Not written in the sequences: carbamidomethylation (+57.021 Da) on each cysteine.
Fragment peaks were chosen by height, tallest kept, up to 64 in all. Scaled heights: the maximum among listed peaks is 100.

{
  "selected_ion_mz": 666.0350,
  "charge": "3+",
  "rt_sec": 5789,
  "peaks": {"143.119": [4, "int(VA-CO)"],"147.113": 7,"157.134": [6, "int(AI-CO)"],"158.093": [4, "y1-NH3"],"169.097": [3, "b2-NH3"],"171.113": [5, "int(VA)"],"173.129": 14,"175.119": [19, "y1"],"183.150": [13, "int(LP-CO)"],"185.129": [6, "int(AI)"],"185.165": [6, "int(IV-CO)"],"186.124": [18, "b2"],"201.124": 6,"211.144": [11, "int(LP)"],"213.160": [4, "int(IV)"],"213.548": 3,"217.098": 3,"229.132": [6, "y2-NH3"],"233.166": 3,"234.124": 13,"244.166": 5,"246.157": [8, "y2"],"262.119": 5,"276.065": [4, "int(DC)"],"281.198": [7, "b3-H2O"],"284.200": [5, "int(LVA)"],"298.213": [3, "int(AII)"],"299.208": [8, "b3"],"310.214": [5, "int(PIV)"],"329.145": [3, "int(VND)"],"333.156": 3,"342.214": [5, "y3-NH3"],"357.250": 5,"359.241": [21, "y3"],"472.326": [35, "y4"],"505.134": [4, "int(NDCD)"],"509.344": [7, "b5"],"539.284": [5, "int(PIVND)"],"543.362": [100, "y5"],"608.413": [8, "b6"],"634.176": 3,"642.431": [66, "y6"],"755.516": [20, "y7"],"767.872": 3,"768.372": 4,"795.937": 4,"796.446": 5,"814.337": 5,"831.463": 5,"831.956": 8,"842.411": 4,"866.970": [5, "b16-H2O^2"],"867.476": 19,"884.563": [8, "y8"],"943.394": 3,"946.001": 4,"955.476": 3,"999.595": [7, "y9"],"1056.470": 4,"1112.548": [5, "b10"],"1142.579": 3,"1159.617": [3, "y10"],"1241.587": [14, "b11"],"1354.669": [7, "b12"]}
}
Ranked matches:
1. GKLPIVNDCDELVAIIAR (99%)
Modifications: only the fixed ones; Formula: C87H150N24O27S; Error: +0.4 ppm; Intensity explained: 77%; Bonds covered: 14 of 17; Taxon: Homo sapiens; Stretches of unproven order: G1-K2, P4-I5, N7-D8

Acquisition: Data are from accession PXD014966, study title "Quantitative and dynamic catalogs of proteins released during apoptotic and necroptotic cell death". The biological source of the sample is Homo sapiens. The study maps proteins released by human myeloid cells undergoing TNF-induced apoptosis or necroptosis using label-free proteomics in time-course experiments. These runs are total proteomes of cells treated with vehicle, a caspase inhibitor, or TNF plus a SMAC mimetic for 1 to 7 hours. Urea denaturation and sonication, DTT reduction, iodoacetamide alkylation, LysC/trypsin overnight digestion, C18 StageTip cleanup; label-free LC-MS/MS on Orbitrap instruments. Conditions of this sample: time: 7 h; method: label-free. Peptides were generated by digestion with trypsin. The fragments were produced by HCD.